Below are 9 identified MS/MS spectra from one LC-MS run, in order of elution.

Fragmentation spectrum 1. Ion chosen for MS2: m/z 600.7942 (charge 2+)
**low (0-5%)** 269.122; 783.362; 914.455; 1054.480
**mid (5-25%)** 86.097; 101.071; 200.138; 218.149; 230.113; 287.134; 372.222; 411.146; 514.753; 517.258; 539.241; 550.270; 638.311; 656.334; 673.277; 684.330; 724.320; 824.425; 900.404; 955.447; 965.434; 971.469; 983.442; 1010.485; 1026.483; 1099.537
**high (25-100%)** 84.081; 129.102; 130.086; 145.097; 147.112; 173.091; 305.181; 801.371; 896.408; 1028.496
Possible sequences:
#1 TAGGIYVPDSAK with a sodium ion in place of a proton (+21.982 Da); the site is not settled (confidence 90%)
Protein: Co-chaperonin GroES (groS, A0A0K2GAU8); Observed mass: 1199.574 Da
Assigned peaks: 84.081 = imm K-NH3 | 86.097 = imm L/I | 129.102 = y1-H2O+ | 130.086 = y1-NH3+ | 145.097 = a2+ | 147.112 = y1+ | 173.091 = b2+ | 200.138 = y2-H2O+ | 218.149 = y2+ | 230.113 = b3+ | 269.122 = b4-H2O+ | 287.134 = b4+ | 305.181 = y3+ | 514.753 = y10++ | 539.241 = y5+ | 550.270 = y11++ | 638.311 = y6+ | 783.362 = y7-H2O+ | 801.371 = y7+ | 896.408 = b9+ | 914.455 = y8+ | 955.447 = a10+ | 965.434 = b10-H2O+ | 971.469 = y9+ | 983.442 = b10+ | 1010.485 = y10-H2O+ | 1026.483 = a11+ | 1028.496 = y10+ | 1054.480 = b11+ | 1099.537 = y11+

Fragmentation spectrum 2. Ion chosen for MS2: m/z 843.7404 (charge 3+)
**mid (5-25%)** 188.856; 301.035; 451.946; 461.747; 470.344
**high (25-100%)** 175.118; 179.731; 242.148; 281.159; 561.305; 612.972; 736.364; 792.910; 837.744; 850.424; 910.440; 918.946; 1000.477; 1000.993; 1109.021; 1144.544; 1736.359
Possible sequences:
#1 AGIASEYHDIAGTQHVTTDETRR as its M+1 isotope (confidence 90%)
Chemical formula: C105H166N34O39; Calculated mass: 2527.2051 Da; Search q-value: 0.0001; Protein: 4-alpha-glucanotransferase (malQ, A0A0K2G9G5); Observed mass: 2528.199 Da (M+1 peak)
Assigned peaks: 175.118 = y1+ | 242.148 = b3+ | 281.159 = y4++ | 561.305 = y4+ | 736.364 = y13++ | 792.910 = y14++ | 837.744 = precursor-NH3+++ | 850.424 = y15++ | 910.440 = y16-NH3++ | 918.946 = y16++ | 1000.477 = y17++

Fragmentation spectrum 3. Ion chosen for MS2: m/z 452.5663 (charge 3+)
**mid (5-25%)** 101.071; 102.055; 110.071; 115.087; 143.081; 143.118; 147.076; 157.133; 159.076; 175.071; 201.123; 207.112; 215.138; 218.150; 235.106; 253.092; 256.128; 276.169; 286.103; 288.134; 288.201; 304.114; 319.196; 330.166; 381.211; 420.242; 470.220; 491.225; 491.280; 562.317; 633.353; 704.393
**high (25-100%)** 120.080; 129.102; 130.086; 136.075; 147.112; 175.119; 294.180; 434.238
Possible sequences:
#1 SSELAYAAAATTAK as its M+1 isotope (confidence 99%)
Chemical formula: C58H95N15O22; Calculated mass: 1353.6776 Da; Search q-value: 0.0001; Protein: Beta-N-acetylglucosaminidase (nagZ, A0A0K2G6R4); Observed mass: 1354.677 Da (M+1 peak)
Assigned peaks: 102.055 = imm E | 115.087 = internal AA-CO | 129.102 = y1-H2O+ | 130.086 = y1-NH3+ | 136.075 = imm Y | 143.081 = internal AA | 147.076 = a2+ | 147.112 = y1+ | 175.071 = b2+ | 201.123 = y2-NH3+ | 207.112 = internal AY-CO | 218.150 = y2+ | 235.106 = internal AY | 286.103 = b3-H2O+ | 304.114 = b3+ | 319.196 = y3+ | 330.166 = internal SEL | 420.242 = y4+ | 434.238 = y9++ | 470.220 = b5-H2O+ | 491.280 = y5+ | 562.317 = y6+ | 633.353 = y7+ | 704.393 = y8+

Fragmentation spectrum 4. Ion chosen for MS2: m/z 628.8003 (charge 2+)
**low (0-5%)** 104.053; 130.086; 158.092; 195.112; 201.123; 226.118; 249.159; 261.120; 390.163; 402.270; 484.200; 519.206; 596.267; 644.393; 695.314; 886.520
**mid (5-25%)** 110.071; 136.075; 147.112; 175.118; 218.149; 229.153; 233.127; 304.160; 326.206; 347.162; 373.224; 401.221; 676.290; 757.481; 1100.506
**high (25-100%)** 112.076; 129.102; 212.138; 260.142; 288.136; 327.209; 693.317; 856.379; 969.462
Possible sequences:
#1 K(fo)MLYPYEER (confidence 90%)
Chemical formula: C57H85N13O17S; Calculated mass: 1255.5907 Da; Observed mass: 1255.586 Da
Assigned peaks: 104.053 = imm M | 129.102 = a1+ | 136.075 = imm Y | 158.092 = y1-NH3+ | 175.118 = y1+ | 233.127 = internal YP-CO | 260.142 = a2+ | 261.120 = internal YP | 288.136 = b2+ | 304.160 = y2+ | 347.162 = y5++ | 373.224 = a3+ | 390.163 = internal PYE | 401.221 = b3+ | 519.206 = internal PYEE | 596.267 = y4+ | 676.290 = y5-NH3+ | 693.317 = y5+ | 856.379 = y6+ | 969.462 = y7+ | 1100.506 = y8+

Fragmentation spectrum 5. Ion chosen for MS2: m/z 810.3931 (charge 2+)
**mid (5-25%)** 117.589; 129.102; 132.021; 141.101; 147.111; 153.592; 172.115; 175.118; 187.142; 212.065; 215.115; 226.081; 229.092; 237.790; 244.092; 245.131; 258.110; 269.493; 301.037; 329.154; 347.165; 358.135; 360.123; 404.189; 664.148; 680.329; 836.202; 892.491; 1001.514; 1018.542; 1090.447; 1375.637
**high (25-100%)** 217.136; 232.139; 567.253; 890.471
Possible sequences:
#1 MLNNEQPIIYGN(deam)GR (confidence 99%)
Chemical formula: C69H110N20O23S; Calculated mass: 1618.7773 Da; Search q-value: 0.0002; Protein: Putative UDP-glucose 4-epimerase (NITMOv2_4165, A0A0K2GHX0); Observed mass: 1618.772 Da
Assigned peaks: 175.118 = y1+ | 215.115 = y2-NH3+ | 217.136 = a2+ | 226.081 = internal NE-H2O | 229.092 = internal NN | 232.139 = y2+ | 244.092 = internal NE | 245.131 = b2+ | 329.154 = y3-H2O+ | 347.165 = y3+ | 358.135 = internal NNE | 404.189 = y4+ | 567.253 = y5+ | 680.329 = y6+ | 890.471 = y8+ | 1001.514 = y9-NH3+ | 1018.542 = y9+ | 1375.637 = y12+

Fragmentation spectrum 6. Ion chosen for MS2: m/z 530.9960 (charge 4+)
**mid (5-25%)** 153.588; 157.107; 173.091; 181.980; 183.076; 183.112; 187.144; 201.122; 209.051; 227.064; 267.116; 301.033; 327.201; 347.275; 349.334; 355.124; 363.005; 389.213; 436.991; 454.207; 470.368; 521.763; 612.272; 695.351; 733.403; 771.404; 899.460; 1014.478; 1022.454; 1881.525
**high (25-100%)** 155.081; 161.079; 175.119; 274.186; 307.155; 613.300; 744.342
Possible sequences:
#1 EAN(deam)GALRGTVEDYMSHDVR (confidence 90%)
Chemical formula: C87H137N27O33S; Calculated mass: 2119.9593 Da; Protein: CBS domain-containing protein (NITMOv2_1283, A0A0K2G9R5); Observed mass: 2119.955 Da
Assigned peaks: 157.107 = y1-H2O+ | 173.091 = a2+ | 175.119 = y1+ | 183.076 = b2-H2O+ | 183.112 = internal TV-H2O | 201.122 = internal TV | 274.186 = y2+ | 307.155 = y5++ | 355.124 = b4-H2O+ | 389.213 = y3+ | 454.207 = y7++ | 613.300 = y5+ | 695.351 = b7-H2O+ | 744.342 = y6+

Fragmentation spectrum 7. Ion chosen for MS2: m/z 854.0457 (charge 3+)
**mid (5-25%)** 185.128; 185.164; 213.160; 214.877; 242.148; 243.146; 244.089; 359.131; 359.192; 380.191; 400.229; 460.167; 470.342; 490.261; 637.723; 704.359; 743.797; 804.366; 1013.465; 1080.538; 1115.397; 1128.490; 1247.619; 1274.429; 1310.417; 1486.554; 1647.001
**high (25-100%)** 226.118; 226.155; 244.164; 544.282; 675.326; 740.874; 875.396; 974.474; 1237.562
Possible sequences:
#1 IVC(cam)C(cam)DHELTDQDVVAEMGSPAGR as its M+1 isotope (confidence 90%)
Chemical formula: C103H167N31O39S3; Calculated mass: 2558.1200 Da; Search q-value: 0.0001; Protein: Uncharacterized protein (NITMOv2_0181, A0A0K2G6M2); Observed mass: 2559.115 Da (M+1 peak)
Assigned peaks: 185.164 = a2+ | 213.160 = b2+ | 226.118 = internal PAG | 380.191 = internal HEL | 400.229 = y4+ | 460.167 = internal TDQD | 544.282 = y6+ | 675.326 = y7+ | 743.797 = b12++ | 804.366 = y8+ | 875.396 = y9+ | 974.474 = y10+ | 1128.490 = b9+

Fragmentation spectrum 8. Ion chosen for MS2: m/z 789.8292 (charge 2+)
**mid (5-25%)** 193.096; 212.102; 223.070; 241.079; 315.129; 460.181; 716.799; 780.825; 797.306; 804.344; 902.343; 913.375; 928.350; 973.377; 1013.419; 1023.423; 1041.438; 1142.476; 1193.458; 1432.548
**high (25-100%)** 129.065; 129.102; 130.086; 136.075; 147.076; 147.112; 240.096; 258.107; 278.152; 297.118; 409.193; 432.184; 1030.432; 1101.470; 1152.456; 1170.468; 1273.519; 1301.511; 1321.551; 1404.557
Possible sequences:
#1 EQGYAPEMIEMMK + a sodium ion in place of a proton (+21.982 Da) (site open) (confidence 90%)
Observed mass: 1577.644 Da
Assigned peaks: 129.102 = y1-H2O+ | 130.086 = y1-NH3+ | 136.075 = imm Y | 147.112 = y1+ | 240.096 = b2-H2O+ | 241.079 = b2-NH3+ | 258.107 = b2+ | 278.152 = y2+ | 297.118 = b3-H2O+ | 315.129 = b3+ | 409.193 = y3+ | 460.181 = b4-H2O+ | 716.799 = y12-NH3++ | 780.825 = precursor-H2O++ | 797.306 = b7+ | 928.350 = b8+ | 1023.423 = b9-H2O+ | 1030.432 = y8+ | 1041.438 = b9+ | 1101.470 = y9+ | 1142.476 = a10+ | 1152.456 = b10-H2O+ | 1170.468 = b10+ | 1273.519 = a11+ | 1301.511 = b11+ | 1321.551 = y11+ | 1404.557 = a12+ | 1432.548 = b12+

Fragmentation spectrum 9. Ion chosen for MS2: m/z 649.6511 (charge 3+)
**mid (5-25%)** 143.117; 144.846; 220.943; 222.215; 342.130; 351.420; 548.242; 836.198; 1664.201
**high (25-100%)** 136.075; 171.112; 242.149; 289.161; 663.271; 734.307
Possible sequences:
#1 GLAVGPEDVLYVADSGN(deam)NR (confidence 85%)
Chemical formula: C83H131N23O31; Calculated mass: 1945.9381 Da; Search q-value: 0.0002; Protein: Putative NHL repeat protein (NITMOv2_1342, A0A0K2G9Z7); Observed mass: 1945.931 Da
Assigned peaks: 136.075 = imm Y | 143.117 = a2+ | 171.112 = b2+ | 242.149 = b3+ | 289.161 = y2+ | 342.130 = internal PED | 548.242 = y5+ | 663.271 = y6+ | 734.307 = y7+

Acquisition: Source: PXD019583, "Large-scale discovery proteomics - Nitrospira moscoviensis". organism=Nitrospira moscoviensis. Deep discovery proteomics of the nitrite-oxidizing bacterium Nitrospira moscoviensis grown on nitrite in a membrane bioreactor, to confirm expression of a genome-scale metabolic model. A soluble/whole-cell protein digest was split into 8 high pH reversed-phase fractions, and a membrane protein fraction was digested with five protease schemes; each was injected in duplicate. Experimental condition: run type: fraction series; strain: M-1; genome: NZ_CP011801.1; material: cells; medium: NOB mineral salts medium with nitrite; setting: membrane bioreactor, steady state; extract: soluble protein fraction, high pH reversed-phase fractionated; fraction: high pH fraction 3. Protein cleavage by trypsin. Instrument of acquisition: Q Exactive.